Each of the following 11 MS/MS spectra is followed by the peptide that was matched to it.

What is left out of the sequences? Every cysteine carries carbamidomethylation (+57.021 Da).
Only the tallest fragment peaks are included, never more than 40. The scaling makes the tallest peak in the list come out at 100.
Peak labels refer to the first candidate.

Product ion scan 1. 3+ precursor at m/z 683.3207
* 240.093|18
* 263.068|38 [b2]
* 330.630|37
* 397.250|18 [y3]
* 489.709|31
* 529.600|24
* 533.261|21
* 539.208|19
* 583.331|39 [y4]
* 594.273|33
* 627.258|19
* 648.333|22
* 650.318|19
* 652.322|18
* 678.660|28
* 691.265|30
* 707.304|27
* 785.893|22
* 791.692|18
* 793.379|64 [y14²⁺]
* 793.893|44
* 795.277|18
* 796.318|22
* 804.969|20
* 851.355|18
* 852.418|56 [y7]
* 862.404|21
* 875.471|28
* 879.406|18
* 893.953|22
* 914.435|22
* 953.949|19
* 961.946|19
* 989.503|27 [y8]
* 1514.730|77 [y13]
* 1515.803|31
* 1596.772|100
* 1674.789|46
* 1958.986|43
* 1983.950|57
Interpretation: M[Oxidation]DISAPDVDVHGPDWHLK
How sure: fairly high
Also possible: none
Modifications: oxidation on M1
Formula: C90H134N24O29S

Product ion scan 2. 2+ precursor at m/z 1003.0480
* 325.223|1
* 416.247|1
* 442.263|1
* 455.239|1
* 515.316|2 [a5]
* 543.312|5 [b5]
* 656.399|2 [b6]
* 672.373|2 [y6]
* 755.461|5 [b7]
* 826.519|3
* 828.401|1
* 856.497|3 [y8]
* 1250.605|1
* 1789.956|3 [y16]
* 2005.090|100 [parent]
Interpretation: SKDIVLVAYCALGSQRPK
How sure: fairly high
Also possible: none
Modifications: only the fixed ones
Formula: C88H149N25O26S

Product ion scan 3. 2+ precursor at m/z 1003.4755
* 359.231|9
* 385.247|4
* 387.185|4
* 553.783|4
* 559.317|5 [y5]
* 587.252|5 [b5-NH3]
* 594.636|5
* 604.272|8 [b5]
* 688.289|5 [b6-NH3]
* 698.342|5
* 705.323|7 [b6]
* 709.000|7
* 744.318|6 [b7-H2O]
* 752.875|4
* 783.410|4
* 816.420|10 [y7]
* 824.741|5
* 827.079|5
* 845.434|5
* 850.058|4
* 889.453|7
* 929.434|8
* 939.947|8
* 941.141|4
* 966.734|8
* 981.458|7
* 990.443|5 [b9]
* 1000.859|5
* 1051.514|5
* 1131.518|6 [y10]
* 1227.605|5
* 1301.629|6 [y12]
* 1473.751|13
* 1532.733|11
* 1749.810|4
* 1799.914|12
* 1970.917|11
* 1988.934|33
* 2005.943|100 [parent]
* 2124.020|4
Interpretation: QFVNDTGLDEAQEAEAIR
How sure: fairly high
Also possible: none
Modifications: none
Formula: C84H132N24O33

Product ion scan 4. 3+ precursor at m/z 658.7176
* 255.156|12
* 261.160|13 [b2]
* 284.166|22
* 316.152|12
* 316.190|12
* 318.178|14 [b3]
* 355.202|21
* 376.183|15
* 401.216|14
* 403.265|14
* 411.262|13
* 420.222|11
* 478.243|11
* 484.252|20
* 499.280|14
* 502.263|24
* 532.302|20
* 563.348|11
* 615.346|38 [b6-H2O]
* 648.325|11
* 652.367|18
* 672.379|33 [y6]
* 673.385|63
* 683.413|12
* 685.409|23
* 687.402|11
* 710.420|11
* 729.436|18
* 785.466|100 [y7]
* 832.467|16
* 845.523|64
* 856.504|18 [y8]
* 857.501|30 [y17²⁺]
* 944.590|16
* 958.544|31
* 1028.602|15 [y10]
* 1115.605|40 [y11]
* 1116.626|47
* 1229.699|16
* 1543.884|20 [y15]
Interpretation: LFGLTTILSATALGFLAHK
How sure: fairly high
Also possible: none
Modifications: none
Formula: C94H152N22O24

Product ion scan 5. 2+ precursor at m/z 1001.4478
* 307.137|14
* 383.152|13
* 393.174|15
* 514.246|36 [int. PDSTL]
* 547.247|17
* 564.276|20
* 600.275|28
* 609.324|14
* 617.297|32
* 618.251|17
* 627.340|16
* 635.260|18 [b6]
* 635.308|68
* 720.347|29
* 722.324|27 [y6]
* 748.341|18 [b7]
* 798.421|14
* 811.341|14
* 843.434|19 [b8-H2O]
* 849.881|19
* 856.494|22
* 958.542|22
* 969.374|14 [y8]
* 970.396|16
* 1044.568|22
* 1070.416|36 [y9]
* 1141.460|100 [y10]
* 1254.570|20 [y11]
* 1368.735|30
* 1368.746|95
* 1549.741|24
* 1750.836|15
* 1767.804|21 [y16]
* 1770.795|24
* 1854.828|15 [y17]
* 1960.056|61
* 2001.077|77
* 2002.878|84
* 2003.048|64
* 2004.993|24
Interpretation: FSPDSTLLATCSADQTCK
How sure: fairly high
Also possible: none
Modifications: only the fixed ones
Formula: C82H132N22O32S2

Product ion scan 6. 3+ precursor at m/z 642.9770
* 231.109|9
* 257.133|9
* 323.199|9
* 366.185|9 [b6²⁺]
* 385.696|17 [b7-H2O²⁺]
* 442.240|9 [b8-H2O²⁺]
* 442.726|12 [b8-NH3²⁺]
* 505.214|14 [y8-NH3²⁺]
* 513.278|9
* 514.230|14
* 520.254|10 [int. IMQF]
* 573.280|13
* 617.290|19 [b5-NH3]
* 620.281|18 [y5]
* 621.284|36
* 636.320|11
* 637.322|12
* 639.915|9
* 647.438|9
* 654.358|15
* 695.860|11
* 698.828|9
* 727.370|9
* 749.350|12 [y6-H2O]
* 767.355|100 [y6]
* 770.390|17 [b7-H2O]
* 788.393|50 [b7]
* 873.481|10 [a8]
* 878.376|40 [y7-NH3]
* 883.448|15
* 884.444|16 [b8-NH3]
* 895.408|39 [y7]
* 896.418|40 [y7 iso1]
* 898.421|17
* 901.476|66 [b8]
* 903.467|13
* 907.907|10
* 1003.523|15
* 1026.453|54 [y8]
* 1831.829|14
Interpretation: QKFETPGIMQFTNEEK
How sure: fairly high
Also possible: none
Modifications: none
Formula: C85H131N21O28S

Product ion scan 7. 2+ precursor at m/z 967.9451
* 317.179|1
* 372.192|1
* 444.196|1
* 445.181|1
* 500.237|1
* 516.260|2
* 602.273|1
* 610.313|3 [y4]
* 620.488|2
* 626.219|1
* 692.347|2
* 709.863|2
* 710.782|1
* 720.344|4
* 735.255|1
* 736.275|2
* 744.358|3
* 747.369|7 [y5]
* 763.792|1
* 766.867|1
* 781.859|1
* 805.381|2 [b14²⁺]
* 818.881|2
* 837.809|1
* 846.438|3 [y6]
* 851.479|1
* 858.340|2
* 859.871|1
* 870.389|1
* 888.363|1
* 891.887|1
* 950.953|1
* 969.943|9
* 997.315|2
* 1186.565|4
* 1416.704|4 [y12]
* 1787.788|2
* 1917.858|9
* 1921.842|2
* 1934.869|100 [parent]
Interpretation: [Gln->pyro-Glu]-QEYDESGPSIVHRKCF
How sure: fairly high
Also possible: none
Modifications: cyclisation to pyroglutamate on the N-terminus
Formula: C84H123N23O28S

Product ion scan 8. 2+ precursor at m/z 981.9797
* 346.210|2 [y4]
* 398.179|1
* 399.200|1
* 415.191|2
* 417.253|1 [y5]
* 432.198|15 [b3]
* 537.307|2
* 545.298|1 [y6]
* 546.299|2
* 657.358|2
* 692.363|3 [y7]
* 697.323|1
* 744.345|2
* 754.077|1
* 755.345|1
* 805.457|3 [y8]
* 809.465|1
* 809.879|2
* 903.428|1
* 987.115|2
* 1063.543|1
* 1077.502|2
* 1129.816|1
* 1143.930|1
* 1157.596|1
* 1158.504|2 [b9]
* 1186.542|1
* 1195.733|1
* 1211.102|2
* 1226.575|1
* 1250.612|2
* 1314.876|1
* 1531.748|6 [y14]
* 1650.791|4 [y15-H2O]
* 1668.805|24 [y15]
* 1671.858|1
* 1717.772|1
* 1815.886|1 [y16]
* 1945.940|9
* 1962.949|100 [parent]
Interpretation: FFHPDQWAELFQAAGAK
How sure: high
Also possible: none
Modifications: none
Formula: C94H127N23O24

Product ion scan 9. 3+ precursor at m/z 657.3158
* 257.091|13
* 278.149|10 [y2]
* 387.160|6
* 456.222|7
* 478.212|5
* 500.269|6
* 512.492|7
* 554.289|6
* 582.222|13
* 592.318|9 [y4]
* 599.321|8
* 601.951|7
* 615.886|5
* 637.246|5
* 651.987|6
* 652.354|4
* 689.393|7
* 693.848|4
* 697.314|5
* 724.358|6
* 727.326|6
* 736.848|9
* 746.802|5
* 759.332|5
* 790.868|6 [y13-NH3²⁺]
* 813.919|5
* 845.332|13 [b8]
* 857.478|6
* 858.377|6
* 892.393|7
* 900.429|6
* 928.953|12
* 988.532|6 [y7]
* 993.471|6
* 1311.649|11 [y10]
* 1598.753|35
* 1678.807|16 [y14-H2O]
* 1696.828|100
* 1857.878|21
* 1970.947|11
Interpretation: ICVNGDDAHPLWKWMK
How sure: fairly high
Also possible: none
Modifications: only the fixed ones
Formula: C89H132N24O23S2

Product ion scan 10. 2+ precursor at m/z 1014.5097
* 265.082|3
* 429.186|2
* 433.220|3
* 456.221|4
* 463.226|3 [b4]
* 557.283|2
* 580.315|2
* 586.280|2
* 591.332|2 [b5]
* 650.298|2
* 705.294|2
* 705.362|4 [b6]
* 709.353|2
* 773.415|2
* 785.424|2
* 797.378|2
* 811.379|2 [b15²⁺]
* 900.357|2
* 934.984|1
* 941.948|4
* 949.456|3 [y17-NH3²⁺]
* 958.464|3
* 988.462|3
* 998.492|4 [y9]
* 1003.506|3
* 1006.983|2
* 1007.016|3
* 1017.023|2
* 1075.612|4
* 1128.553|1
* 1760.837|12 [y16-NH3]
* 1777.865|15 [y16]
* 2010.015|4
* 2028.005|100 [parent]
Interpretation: LHPDKNPNNPNAHGDFLK
How sure: fairly high
Also possible: none
Modifications: none
Formula: C89H134N28O27

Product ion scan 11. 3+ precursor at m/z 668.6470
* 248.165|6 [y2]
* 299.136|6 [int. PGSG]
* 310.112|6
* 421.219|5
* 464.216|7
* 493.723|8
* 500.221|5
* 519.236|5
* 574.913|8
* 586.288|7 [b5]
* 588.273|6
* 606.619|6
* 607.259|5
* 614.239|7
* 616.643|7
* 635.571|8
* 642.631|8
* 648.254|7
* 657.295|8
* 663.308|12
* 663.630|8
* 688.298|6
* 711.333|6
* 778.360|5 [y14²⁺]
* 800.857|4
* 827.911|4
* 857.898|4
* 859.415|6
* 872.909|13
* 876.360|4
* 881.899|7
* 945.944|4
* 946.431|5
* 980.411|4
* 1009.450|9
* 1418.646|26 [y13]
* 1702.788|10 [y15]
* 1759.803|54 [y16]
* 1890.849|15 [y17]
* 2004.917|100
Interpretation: IMGFHRPGSGSEEENQTK
How sure: fairly high
Also possible: none
Modifications: none
Formula: C83H130N26O30S

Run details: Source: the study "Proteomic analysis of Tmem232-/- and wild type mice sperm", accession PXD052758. Sample organism: Mus musculus. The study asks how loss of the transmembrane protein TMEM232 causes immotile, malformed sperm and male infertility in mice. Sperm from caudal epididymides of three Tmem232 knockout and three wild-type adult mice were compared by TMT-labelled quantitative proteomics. Digestion: trypsin. Instrument of acquisition: timsTOF Pro. These are deconvoluted peaks, so an ion of higher charge, the precursor included, can appear at its 1+ m/z.